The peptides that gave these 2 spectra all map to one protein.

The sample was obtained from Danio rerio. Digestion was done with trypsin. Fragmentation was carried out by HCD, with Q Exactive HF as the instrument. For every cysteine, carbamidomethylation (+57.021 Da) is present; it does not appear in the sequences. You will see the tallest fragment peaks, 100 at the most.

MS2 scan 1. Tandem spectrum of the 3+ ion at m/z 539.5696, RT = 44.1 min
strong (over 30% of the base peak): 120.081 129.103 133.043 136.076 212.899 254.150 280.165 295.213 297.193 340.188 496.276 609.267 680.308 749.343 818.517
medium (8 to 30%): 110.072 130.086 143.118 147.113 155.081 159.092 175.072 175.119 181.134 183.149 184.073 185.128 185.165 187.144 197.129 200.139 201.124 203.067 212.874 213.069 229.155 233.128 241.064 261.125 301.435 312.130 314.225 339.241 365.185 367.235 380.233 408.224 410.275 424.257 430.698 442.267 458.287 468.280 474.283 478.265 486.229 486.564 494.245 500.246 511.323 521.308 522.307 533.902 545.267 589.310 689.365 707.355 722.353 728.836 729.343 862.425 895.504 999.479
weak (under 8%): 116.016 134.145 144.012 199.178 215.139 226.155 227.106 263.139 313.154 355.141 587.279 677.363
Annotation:
ion	m/z
H immonium	110.07
a1	133.04
W immonium	159.09
y1	175.12
internal SSH	312.13
y3	474.28
y12+++	486.23
y12+++ iso1	486.56
y7++	500.25
y9++	587.28
y4	589.31
y11++	680.31
y12++	728.84
y12++ iso1	729.34
y5	749.34
y6	862.43
y7	999.48
Top candidate: CPGESSHICDWIR
Match probability: 99%
Also possible: none

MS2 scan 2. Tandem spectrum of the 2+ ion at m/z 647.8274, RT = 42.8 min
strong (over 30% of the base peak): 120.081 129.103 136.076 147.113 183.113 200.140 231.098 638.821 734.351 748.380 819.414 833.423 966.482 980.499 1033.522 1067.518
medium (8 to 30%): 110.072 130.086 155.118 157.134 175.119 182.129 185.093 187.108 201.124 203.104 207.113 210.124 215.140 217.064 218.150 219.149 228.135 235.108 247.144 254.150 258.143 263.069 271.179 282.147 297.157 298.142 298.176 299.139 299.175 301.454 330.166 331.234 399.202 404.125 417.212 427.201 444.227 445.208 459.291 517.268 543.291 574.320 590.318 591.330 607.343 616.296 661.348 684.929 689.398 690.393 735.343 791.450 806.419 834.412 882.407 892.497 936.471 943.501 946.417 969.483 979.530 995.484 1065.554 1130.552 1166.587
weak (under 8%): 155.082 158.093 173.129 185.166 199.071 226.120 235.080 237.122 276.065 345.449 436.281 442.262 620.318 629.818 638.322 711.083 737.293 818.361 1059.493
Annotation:
ion	m/z
F immonium	120.08
y1-H2O	129.10
y1-NH3	130.09
y1	147.11
a2	200.14
y2-NH3	201.12
b2-H2O	210.12
y2	218.15
b2	228.14
b3-H2O	297.16
b3-NH3	298.14
y3	331.23
internal CDQ	404.13
y7++	417.21
y4-NH3	442.26
b4-H2O	444.23
b4-NH3	445.21
y4	459.29
b5-H2O	543.29
y5	574.32
precursor-H2O++	638.82
y6	734.35
y7	833.42
b8-H2O	946.42
b9-H2O	1059.49
y9	1067.52
y10	1166.59
Top candidate: QVSFVCDQLAK
Match probability: 99%
Also possible: none

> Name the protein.
Palmitoyl-protein thioesterase 1 (ppt1, F1R8J6).

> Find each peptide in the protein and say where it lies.
QVSFVCDQLAK (88-98), CPGESSHICDWIR (149-161).

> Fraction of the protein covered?
24/303 residues (8%).